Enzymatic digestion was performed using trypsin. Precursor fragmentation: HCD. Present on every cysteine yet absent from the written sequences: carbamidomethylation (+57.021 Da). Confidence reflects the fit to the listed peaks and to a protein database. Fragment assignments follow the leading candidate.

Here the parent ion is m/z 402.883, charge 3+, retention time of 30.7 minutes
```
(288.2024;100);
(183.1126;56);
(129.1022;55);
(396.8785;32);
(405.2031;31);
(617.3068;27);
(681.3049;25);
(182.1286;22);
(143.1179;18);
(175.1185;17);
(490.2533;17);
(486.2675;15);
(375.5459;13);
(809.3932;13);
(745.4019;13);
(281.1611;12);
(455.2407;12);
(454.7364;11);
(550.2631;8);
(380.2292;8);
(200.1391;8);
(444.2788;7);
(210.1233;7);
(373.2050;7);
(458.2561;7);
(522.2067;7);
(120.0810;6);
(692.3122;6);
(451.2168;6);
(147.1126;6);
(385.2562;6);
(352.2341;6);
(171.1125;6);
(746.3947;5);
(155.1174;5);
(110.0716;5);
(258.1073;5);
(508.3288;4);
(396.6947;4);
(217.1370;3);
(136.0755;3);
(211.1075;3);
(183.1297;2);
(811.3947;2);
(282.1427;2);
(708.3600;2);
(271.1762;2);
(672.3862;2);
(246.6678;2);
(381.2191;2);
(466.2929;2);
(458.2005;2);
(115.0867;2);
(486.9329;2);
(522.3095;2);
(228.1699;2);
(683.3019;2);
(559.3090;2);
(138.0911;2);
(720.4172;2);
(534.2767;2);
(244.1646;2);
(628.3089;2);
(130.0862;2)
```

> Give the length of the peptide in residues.
It contains 10 residues.

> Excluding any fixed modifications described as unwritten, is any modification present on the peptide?
Yes, it has oxidation on M7.

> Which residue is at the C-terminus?
It is arginine (R).

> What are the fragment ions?
175.1185 (y1+ +R), 288.2024 (y2+ +L), 550.2631 (y4+ +M[Oxidation]D), 681.3049 (y5+ +M), 809.3932 (y6+ +K), 405.2031 (y6++), 454.7364 (y7++ +V), 490.2533 (y8++ +A), 486.2675 (y4-CH4SO+), 617.3068 (y5-CH4SO+), 745.4019 (y6-CH4SO+), 373.2050 (y6-CH4SO++), 458.2561 (y8-CH4SO++), 210.1233 (b2-H2O+), 211.1075 (b2-NH3+), 281.1611 (b3-H2O+), 282.1427 (b3-NH3+), 380.2292 (b4-H2O+), 451.2168 (b8-H2O++), 200.1391 (a2+), 271.1762 (a3+), 396.8785 (p-H2O+++), 143.1179 (internal VA-CO), 171.1125 (internal VA), 228.1699 (internal VK), 522.2067 (internal KMM[Oxidation]D), 455.2407 (y7++ isotope)

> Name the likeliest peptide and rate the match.
QVAVKMM[Oxidation]DLR
Confidence in the match: 90%
Also possible: QVAVKM[Oxidation]MDLR (confidence 10%)
Same sequence; the site is what is uncertain.

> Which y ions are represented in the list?
y1, y2, y4, y5, y6, y7 and y8.